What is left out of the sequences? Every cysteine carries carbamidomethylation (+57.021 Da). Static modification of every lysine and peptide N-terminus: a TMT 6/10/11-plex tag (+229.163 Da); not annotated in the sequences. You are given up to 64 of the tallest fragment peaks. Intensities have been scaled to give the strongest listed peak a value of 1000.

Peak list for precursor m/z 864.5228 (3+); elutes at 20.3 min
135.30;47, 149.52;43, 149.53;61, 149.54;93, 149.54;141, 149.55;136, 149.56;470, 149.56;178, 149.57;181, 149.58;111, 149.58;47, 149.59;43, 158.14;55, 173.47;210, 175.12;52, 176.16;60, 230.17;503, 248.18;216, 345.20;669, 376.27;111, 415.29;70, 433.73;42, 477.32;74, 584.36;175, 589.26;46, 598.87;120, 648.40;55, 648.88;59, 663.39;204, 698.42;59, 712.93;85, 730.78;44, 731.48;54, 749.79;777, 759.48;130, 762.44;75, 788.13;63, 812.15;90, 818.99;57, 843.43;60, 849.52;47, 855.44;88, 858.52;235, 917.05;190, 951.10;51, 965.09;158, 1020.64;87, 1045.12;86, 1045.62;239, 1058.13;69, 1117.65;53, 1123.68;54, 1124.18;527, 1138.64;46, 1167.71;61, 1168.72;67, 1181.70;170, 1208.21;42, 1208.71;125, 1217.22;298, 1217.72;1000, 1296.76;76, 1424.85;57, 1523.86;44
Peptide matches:
1. N[Deamidated]GKPVIQVEFKGETK (99%)
PTMs: deamidation on N1
Formula: C107[13C]16H203N23[15N]4O32
Mass error: -1.5 ppm
Bond coverage: 12 of 14
From protein: Heat shock protein 70-like protein (CTHT_0007430, G0RYP6)
Order not shown by the fragments: P4-V5, G12-E13
Explained peaks:
135.30;47 [?], 149.52;43 [?], 149.53;61 [?], 149.54;93 [?], 149.54;141 [?], 149.55;136 [?], 149.56;470 [?], 149.56;178 [?], 149.57;181 [?], 149.58;111 [?], 149.58;47 [?], 149.59;43 [?], 158.14;55 [?], 173.47;210 [?], 175.12;52 [?], 176.16;60 [?], 230.17;503 [tag ion], 248.18;216 [?], 345.20;669 [b1], 376.27;111 [y1], 415.29;70 [?], 433.73;42 [?], 477.32;74 [y2], 584.36;175 [y6^2], 589.26;46 [?], 598.87;120 [b7^2], 648.40;55 [b8^2], 648.88;59 [y7^2], 663.39;204 [y4], 698.42;59 [y8^2], 712.93;85 [b9^2], 730.78;44 [y13^3], 731.48;54 [a3], 749.79;777 [y14^3], 759.48;130 [b3], 762.44;75 [y9^2], 788.13;63 [?], 812.15;90 [?], 818.99;57 [y10^2], 843.43;60 [?], 849.52;47 [?], 855.44;88 [?], 858.52;235 [precursor-18^3], 917.05;190 [y12^2], 951.10;51 [?], 965.09;158 [b11^2], 1020.64;87 [y5], 1045.12;86 [?], 1045.62;239 [?], 1058.13;69 [b13^2], 1117.65;53 [?], 1123.68;54 [?], 1124.18;527 [y14^2], 1138.64;46 [?], 1167.71;61 [y6], 1168.72;67 [y6 13C], 1181.70;170 [?], 1208.21;42 [?], 1208.71;125 [?], 1217.22;298 [?], 1217.72;1000 [?], 1296.76;76 [y7], 1424.85;57 [b9], 1523.86;44 [y9]

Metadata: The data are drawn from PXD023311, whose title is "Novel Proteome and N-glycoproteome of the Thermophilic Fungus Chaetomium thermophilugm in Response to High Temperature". Organism(s): Thermochaetoides thermophila. Sample details: strain: CGMCC 3.17990; material: mycelium; medium: CCM medium; time: 3 days growth; temperature: 30, 50 and 55 °C mixed in one TMT set; fraction: 9. The digesting enzyme was trypsin. Instrument used: Q Exactive Plus. Fragmentation used: HCD.